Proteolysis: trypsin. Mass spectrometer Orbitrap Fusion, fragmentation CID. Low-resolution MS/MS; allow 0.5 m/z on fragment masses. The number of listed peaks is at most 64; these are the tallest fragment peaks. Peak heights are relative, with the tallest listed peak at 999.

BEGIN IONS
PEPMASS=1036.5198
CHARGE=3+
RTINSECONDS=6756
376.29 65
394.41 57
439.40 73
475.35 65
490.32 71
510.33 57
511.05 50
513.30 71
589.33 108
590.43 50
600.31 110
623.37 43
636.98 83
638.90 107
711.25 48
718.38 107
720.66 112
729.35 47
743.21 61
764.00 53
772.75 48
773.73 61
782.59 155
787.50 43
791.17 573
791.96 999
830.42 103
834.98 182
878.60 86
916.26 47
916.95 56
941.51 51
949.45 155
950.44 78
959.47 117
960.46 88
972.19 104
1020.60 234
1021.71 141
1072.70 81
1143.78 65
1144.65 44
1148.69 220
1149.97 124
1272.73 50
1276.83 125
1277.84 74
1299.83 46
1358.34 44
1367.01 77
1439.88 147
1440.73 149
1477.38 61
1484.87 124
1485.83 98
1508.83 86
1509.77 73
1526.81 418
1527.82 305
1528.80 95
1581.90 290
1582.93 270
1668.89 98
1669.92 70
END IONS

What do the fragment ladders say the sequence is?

For precursor m/z 1036.5198 and charge 3+: neutral mass 3106.538 Da.

y fragments, read from the C-terminus, starting with one water and one proton (19.018):
y1 376.29: +357.27 = K(+229.16)
y2 513.30: +137.01 = H
y3 600.31: +87.01 = S
y4 729.35: +129.04 = E
y5 830.42: +101.07 = T
y6 959.47: +129.05 = E
y7 1072.70: +113.23 = L/I
y8 1143.78: +71.08 = A
y9 1272.73: +128.95 = E
y11 1484.87: +212.14 = a gap consistent with D + P, or L/I + V
y12 1581.90: +97.03 = P
y13 1668.89: +86.99 = S
MH+ minus the last y ion: 1438.65 = an open gap

The b-ion series, read from the N-terminus, with a start of 1.007 (one proton):
b2 490.32: +489.31 = a gap consistent with E + M, or F + L/I, or L/I + M(+15.99), or P + Y, after taking off the terminal +229.16
b3 589.33: +99.01 = V
b4 718.38: +129.05 = E
b5 878.60: +160.22 = C(+57.02)
b6 949.45: +70.85 = A
b7 1020.60: +71.15 = A
b8 1148.69: +128.09 = Q
b9 1276.83: +128.14 = Q
b10 1439.88: +163.05 = Y
b11 1526.81: +86.93 = S

Result: [489.31 Da]VEC(+57.02)AAQQYSP[212.14 Da]EALETESHK(+229.16), incomplete where a mass is shown. L stands for leucine or isoleucine, which have the same mass.

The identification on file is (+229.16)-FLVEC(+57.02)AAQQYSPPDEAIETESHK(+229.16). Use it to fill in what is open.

- (+229.16)-FL: calculated 489.315, observed 489.31
- PD: calculated 212.080, observed 212.14
Peptide mass: 3106.532 Da (calculated).

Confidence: almost certain, 99%
Labelled peaks:
| m/z | ion |
|---|---|
| 376.29 | y1 |
| 513.30 | y2 |
| 600.31 | y3 |
| 729.35 | y4 |
| 830.42 | y5 |
| 959.47 | y6 |
| 1072.70 | y7 |
| 1143.78 | y8 |
| 1272.73 | y9 |
| 636.98 | y9++ |
| 1484.87 | y11 |
| 743.21 | y11++ |
| 1581.90 | y12 |
| 791.17 | y12++ |
| 1668.89 | y13 |
| 834.98 | y13++ |
| 490.32 | b2 |
| 589.33 | b3 |
| 718.38 | b4 |
| 878.60 | b5 |
| 949.45 | b6 |
| 1020.60 | b7 |
| 1148.69 | b8 |
| 1276.83 | b9 |
| 638.90 | b9++ |
| 1439.88 | b10 |
| 1526.81 | b11 |
| 764.00 | b11++ |
| 941.51 | y6-H2O |
| 782.59 | y12-H2O++ |
| 1508.83 | b11-H2O |
| 720.66 | y17+++ or b10++ |
| 590.43 | b3 13C |
| 950.44 | b6 13C |
| 960.46 | y6 13C |
| 1021.71 | b7 13C |
| 1144.65 | y8 13C |
| 1277.84 | b9 13C |
| 1440.73 | b10 13C |
| 1485.83 | y11 13C |
| 1527.82 | b11 13C |
| 1582.93 | y12 13C |
| 1669.92 | y13 13C |